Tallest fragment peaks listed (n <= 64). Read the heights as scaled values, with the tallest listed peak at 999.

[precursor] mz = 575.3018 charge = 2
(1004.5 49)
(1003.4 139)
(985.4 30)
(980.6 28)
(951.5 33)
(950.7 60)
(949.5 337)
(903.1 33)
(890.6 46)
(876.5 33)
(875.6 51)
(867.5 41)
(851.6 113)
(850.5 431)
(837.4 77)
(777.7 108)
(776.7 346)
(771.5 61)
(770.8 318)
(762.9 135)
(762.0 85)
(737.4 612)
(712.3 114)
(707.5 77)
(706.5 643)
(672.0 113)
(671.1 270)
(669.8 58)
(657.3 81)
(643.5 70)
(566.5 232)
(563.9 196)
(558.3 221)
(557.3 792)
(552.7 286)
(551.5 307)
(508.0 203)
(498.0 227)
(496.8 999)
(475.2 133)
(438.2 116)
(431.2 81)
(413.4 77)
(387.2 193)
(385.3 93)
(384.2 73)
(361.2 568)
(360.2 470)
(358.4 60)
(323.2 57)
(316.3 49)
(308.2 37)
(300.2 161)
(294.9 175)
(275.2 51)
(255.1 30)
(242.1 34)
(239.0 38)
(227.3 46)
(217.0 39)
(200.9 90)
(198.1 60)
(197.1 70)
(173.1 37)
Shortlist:
* AEVLWLM(+31.99)GAK - high, 90%
Modified residues: dioxidation on M7
Molecular formula: C52H84N12O15S
Error: -0.8 ppm
Matched intensity: 28%
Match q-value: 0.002
Organism: Homo sapiens
Fragment matches:
- a2, 173.1
- y3, 275.2
- b3, 300.2
- a4, 385.3
- b4, 413.4
- y4, 438.2
- y8^2, 475.2
- y5, 551.5
- parent-18^2, 566.5
- b6, 712.3
- y6, 737.4
- y7, 850.5
- y7+i, 851.6
- y8, 949.5
- y8+i, 950.7
- b9-18, 985.4
- b9, 1003.4
- b9+i, 1004.5

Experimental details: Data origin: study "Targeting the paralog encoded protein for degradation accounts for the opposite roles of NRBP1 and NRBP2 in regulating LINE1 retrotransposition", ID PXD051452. Sample organism: Homo sapiens. Sample details: strain: MCF-7; material: cells; extract: immunoprecipitate, in-gel trypsin digest. For digestion, trypsin was used. Fragment tolerance: 0.5 m/z.